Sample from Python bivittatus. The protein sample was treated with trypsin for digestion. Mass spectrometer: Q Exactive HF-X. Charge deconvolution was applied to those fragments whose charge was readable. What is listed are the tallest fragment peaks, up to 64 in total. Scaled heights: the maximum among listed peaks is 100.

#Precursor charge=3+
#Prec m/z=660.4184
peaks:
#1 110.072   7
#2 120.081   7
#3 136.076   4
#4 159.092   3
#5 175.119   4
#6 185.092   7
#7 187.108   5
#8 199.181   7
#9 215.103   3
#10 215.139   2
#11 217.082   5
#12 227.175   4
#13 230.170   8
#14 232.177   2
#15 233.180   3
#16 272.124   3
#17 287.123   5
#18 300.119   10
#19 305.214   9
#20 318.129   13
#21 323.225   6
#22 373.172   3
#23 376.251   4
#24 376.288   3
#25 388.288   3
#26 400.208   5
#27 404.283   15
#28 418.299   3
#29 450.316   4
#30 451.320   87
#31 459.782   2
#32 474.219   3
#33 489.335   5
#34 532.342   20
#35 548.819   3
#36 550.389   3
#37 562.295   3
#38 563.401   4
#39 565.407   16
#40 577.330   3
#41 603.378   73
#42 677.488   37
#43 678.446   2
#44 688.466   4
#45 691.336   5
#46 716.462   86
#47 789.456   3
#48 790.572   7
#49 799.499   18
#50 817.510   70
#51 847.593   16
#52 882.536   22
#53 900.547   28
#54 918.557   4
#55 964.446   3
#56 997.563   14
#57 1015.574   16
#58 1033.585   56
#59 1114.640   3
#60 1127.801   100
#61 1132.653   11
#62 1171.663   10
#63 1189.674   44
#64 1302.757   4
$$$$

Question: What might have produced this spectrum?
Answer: (+304.21)-VQALTTDVGLIIK(+304.21)
Estimated probability: 0.99

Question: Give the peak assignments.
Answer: 451.320 = y1, 677.488 = y3, 790.572 = y4, 847.593 = y5, 404.283 = b1, 532.342 = b2, 603.378 = b3, 716.462 = b4, 817.510 = b5, 918.557 = b6, 1033.585 = b7, 1132.653 = b8, 1189.674 = b9, 1302.757 = b10, 799.499 = b5-H2O, 900.547 = b6-H2O, 1015.574 = b7-H2O, 1114.640 = b8-H2O, 1171.663 = b9-H2O, 376.288 = a1, 688.466 = a4, 187.108 = internal DV-CO, 199.181 = internal LI-CO, 215.103 = internal DV, 215.139 = internal LT, 217.082 = internal TD, 227.175 = internal LI, 272.124 = internal DVG, 300.119 = internal TTD-H2O, 318.129 = internal TTD, 373.172 = internal TDVG, 305.214 = intact tag